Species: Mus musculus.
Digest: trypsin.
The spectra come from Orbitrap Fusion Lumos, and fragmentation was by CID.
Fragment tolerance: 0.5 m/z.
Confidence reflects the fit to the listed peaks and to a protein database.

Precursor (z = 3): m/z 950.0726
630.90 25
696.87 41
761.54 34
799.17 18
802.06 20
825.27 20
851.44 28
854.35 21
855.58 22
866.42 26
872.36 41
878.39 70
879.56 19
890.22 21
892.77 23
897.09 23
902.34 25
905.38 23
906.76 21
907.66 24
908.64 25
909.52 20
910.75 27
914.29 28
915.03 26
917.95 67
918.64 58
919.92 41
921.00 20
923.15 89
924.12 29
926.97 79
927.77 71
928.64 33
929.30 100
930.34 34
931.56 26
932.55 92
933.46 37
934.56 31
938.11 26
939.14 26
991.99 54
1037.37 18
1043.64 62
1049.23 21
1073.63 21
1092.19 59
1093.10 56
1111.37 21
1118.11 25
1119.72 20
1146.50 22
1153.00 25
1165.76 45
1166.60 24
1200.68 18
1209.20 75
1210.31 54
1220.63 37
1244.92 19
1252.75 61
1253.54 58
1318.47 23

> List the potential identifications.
{"SEQSSM(ox)SIEFGQESPEHSLAM(ox)DFSR": "confident"}

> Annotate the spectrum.
m/z 855.58: y7+
m/z 696.87: y12++
m/z 761.54: y13++
m/z 825.27: y14++
m/z 854.35: y15++
m/z 991.99: y17++
m/z 1092.19: y19++
m/z 1165.76: y20++
m/z 1209.20: y21++
m/z 1252.75: y22++
m/z 878.39: y23+++
m/z 866.42: b8+
m/z 1220.63: b22++